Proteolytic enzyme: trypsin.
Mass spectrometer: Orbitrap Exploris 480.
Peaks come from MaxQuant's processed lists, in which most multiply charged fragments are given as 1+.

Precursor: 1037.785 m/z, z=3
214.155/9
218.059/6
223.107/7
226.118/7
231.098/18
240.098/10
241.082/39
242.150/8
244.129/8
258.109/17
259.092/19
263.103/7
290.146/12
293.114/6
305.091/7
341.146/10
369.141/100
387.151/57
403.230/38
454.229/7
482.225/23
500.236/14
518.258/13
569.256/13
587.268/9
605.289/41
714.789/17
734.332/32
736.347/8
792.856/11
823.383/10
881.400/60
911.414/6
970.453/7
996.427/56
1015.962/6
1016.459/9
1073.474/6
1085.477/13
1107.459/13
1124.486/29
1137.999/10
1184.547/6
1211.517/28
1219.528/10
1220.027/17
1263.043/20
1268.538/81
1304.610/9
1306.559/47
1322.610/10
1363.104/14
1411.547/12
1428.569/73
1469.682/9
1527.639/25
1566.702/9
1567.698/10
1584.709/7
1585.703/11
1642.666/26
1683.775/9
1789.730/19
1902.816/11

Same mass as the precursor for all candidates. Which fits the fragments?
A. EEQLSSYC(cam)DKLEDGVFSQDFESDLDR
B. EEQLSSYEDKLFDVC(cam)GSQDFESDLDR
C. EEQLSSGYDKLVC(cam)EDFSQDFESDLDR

Result: B, EEQLSSYEDKLFDVC(cam)GSQDFESDLDR. Matched b and y ions by option: 18 for A, 32 for B and 18 for C.

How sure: firm, 99%
Fragment ions:
214.155  int(QL-CO)
218.059  int(C(cam)G)
231.098  a2
240.098  int(EQ-H2O)
241.082  b2-H2O
242.150  int(QL)
244.129  int(DK)
258.109  int(EQ)
259.092  b2
263.103  int(FD)
290.146  y2
293.114  int(YE)
305.091  int(C(cam)GS)
369.141  b3-H2O
387.151  b3
403.230  y3
482.225  b4-H2O
500.236  b4
518.258  y4
569.256  b5-H2O
587.268  b5
605.289  y5
714.789  y12++
734.332  y6
792.856  b13++
881.400  y7
996.427  y8
1015.962  y17++
1016.459  y17++ isotope
1073.474  y18++
1107.459  y9-NH3
1124.486  y9
1137.999  y19++
1211.517  y10
1219.528  y20++
1220.027  y20++ isotope
1263.043  y21++
1268.538  y11
1304.610  b11-H2O
1306.559  y22++
1322.610  b11
1363.104  y23++
1411.547  y12-NH3
1428.569  y12
1469.682  b12
1527.639  y13
1566.702  b13-H2O
1567.698  b13-H2O isotope
1584.709  b13
1585.703  b13 isotope
1642.666  y14
1683.775  b14
1789.730  y15
1902.816  y16